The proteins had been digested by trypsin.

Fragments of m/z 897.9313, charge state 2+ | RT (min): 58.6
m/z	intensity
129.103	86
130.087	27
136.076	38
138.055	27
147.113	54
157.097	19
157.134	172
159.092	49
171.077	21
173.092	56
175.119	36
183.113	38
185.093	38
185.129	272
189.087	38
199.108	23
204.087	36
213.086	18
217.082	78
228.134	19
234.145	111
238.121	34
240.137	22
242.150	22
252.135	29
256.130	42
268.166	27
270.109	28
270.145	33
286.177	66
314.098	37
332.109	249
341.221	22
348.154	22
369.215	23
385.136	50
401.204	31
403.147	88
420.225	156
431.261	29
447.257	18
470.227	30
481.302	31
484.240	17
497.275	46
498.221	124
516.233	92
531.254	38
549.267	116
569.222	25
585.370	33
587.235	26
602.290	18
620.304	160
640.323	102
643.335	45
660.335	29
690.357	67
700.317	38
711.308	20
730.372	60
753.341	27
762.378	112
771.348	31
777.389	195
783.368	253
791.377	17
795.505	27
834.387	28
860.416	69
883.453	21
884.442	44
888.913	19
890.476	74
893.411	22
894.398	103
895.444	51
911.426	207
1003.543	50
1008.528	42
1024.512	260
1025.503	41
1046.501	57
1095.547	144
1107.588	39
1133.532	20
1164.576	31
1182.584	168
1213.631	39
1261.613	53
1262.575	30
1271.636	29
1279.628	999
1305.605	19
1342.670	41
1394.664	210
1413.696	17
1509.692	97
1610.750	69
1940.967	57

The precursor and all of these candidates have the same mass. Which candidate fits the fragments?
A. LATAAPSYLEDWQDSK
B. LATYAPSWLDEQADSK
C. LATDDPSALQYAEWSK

Candidate C. Series b and y, matched ions: 6 for A, 7 for B and 22 for C.

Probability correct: 99%
What each peak is:
| m/z | ion |
|---|---|
| 129.103 | y1-H2O |
| 130.087 | y1-NH3 |
| 136.076 | immonium Y |
| 147.113 | y1 |
| 157.097 | internal PS-CO |
| 157.134 | a2 |
| 159.092 | immonium W |
| 173.092 | internal AT |
| 185.093 | internal PS |
| 185.129 | b2 |
| 189.087 | internal TD-CO |
| 213.086 | internal DP |
| 217.082 | internal TD |
| 234.145 | y2 |
| 238.121 | internal PSA-H2O |
| 242.150 | internal LQ |
| 256.130 | internal PSA |
| 268.166 | b3-H2O |
| 286.177 | b3 |
| 314.098 | internal TDD-H2O |
| 332.109 | internal TDD |
| 369.215 | internal PSAL |
| 401.204 | b4 |
| 403.147 | internal ATDD |
| 420.225 | y3 |
| 497.275 | internal PSALQ |
| 498.221 | b5-H2O |
| 516.233 | b5 |
| 531.254 | y4-H2O |
| 549.267 | y4 |
| 602.290 | y5-H2O |
| 620.304 | y5 |
| 640.323 | y11++ |
| 660.335 | internal PSALQY |
| 700.317 | b7 |
| 753.341 | b8-H2O |
| 771.348 | b8 |
| 783.368 | y6 |
| 884.442 | b9 |
| 893.411 | y7-H2O |
| 894.398 | y7-NH3 |
| 911.426 | y7 |
| 1024.512 | y8 |
| 1095.547 | y9 |
| 1164.576 | y10-H2O |
| 1182.584 | y10 |
| 1261.613 | y11-H2O |
| 1279.628 | y11 |
| 1394.664 | y12 |
| 1509.692 | y13 |
| 1610.750 | y14 |